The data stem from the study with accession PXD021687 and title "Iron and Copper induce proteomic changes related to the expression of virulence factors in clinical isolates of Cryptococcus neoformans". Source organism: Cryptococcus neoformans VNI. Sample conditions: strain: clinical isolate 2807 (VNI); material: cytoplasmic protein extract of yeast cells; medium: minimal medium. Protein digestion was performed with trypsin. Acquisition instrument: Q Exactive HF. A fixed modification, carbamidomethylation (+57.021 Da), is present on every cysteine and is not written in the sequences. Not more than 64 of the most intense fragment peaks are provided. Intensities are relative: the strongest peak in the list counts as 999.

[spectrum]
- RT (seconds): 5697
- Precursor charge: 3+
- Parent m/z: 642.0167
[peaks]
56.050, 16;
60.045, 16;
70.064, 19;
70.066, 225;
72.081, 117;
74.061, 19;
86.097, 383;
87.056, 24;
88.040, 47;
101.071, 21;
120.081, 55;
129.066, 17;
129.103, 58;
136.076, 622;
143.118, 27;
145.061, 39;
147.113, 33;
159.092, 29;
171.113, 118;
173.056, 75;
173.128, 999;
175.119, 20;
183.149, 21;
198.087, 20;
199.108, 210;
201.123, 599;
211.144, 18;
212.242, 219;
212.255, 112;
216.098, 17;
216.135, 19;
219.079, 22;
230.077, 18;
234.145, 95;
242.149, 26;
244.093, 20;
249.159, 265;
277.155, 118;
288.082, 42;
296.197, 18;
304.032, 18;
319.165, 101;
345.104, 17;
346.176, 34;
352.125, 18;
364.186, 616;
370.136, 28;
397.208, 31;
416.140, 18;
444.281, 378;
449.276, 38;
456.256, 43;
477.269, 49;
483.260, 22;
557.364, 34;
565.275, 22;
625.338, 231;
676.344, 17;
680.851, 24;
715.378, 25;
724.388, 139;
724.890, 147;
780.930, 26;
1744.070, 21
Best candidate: SIYLPTPTWGNHIPISK (prob. 99%)
Modified residues: none; Error: +1.5 ppm; Bond coverage: 8 of 16; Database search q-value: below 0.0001; Protein match: Aspartate aminotransferase (CNAG_06088, J9W2G0); Position in protein: 153-169; Organism: Cryptococcus neoformans
Fragment ions:
y1 147.113
y1^2+ 74.061
y2 234.145
y4 444.281
y5 557.364
y11^2+ 625.338
y13^2+ 724.388
y14^2+ 780.930
b2 201.123
b3 364.186
b4 477.269
y1-H2O 129.103
y2-H2O 216.135
y13-H2O^2+ 715.378
b3-H2O 346.176
a1 60.045
a2 173.128
a4 449.276
internal PT-CO 171.113
internal LP-CO 183.149
internal PT 199.108
internal LP 211.144
internal IY-CO 249.159
internal IY 277.155
internal PTPT 397.208
immonium P 70.066
immonium L/I 86.097
immonium N 87.056
immonium Y 136.076
immonium W 159.092
y13^2+ isotope 724.890